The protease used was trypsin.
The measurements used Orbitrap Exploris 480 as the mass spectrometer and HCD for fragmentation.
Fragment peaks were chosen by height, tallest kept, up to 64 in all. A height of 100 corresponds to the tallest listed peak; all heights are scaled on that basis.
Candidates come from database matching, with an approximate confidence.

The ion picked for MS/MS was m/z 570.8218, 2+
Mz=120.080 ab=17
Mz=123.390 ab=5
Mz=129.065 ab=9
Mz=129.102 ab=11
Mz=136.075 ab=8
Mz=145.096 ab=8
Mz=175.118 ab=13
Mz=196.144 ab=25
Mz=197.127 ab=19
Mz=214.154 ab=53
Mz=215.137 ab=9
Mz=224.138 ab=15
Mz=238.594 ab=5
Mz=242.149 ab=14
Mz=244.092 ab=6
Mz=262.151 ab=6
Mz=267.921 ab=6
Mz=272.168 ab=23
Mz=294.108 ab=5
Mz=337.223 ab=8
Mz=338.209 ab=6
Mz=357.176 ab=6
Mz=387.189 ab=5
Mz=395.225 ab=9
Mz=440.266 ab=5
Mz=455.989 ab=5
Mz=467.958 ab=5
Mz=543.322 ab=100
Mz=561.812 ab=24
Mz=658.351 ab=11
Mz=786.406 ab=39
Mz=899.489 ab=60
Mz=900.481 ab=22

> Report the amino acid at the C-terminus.
Arginine, R.

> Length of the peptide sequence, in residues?
Peptide length = 11 residues.

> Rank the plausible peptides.
#1 QILGADPAISR (0.99)

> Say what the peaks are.
175.118 y1, 262.151 y2, 543.322 y5, 272.168 y5^2+, 658.351 y6, 786.406 y8, 899.489 y9, 242.149 b2, 224.138 b2-H2O, 337.223 b3-H2O, 338.209 b3-NH3, 395.225 b4-NH3, 214.154 a2, 561.812 prec-H2O^2+, 129.065 int(GA), 244.092 int(GAD), 357.176 int(LGAD)

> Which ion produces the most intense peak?
You are looking at y5 at m/z 543.322, which corresponds to the last 5 residues (PAISR), charge 1+.

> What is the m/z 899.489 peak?
The signal at m/z 899.489 corresponds to y9, namely the last 9 residues (LGADPAISR), charge 1+.

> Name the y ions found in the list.
y1, y2, y5, y6, y8 and y9.